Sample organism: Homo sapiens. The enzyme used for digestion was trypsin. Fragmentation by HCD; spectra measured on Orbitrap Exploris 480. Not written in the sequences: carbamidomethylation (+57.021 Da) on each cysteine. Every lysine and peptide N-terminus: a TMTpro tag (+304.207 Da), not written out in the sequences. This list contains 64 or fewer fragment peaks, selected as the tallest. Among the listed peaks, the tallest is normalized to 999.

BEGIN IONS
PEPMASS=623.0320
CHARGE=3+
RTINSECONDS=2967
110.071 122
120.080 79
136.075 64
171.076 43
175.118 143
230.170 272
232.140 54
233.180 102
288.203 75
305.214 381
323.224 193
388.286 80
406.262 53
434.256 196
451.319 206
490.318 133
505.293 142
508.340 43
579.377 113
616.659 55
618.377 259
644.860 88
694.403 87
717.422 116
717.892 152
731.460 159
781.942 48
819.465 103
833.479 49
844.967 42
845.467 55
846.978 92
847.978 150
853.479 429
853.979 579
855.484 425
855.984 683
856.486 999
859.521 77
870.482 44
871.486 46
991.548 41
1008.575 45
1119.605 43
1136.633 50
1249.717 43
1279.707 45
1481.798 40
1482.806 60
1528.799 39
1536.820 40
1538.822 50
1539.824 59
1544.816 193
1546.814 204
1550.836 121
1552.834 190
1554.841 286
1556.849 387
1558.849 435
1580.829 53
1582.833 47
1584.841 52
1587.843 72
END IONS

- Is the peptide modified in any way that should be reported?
  Nope.

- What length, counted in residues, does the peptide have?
  It contains 11 residues.

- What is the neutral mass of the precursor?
  First m/z − 1.00728, then × 3: 1866.074 Da.

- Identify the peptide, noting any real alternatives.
    EALLQASRDQK (prob. 99%)

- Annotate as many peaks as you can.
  {"305.214": "whole tag", "406.262": "a1", "434.256": "b1", "451.319": "y1", "505.293": "b2", "579.377": "y2", "618.377": "b3", "644.860": "b9++", "694.403": "y3", "717.422": "y10++", "731.460": "b4", "833.479": "y4-NH3", "859.521": "b5", "991.548": "y6-NH3", "1008.575": "y6", "1119.605": "y7-NH3", "1136.633": "y7", "1249.717": "y8"}

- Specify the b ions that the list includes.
  b1, b2, b3, b4, b5 and b9.

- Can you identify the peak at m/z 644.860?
  m/z 644.860 is identified as b9++, representing the first 9 residues (EALLQASRD), charge 2+.

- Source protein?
  Moesin (MSN, P26038), residues 401 to 411.

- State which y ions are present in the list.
  y1, y2, y3, y6, y7, y8 and y10.